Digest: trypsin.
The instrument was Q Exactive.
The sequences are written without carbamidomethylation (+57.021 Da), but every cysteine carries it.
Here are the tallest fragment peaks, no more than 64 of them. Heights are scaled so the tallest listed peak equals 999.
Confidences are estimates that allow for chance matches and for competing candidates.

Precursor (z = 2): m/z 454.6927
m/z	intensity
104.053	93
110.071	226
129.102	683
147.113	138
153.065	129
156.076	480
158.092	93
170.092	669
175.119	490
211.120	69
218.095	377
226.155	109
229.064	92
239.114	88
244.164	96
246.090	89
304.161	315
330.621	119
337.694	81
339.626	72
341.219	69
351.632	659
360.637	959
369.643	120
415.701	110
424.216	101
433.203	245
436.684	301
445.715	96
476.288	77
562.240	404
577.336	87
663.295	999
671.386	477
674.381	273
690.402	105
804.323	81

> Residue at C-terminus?
The residue is arginine (R).

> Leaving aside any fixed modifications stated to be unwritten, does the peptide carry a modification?
Modifications to report: none.

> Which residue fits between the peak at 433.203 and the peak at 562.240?
The difference is 129.037, which corresponds to glutamate (E), residue mass 129.043.

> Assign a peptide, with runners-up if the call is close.
NMTEEER (confidence 99%)

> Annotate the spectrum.
663.30	y(5)
175.12	y(1)
562.24	y(4)
218.10	a(2)
304.16	y(2)
433.20	y(3)
104.05	M immonium
158.09	y(1)-NH3
229.06	b(2)-NH3
246.09	b(2)

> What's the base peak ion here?
Peak m/z 663.295 -> y(5): the last 5 residues (TEEER), charge 1+.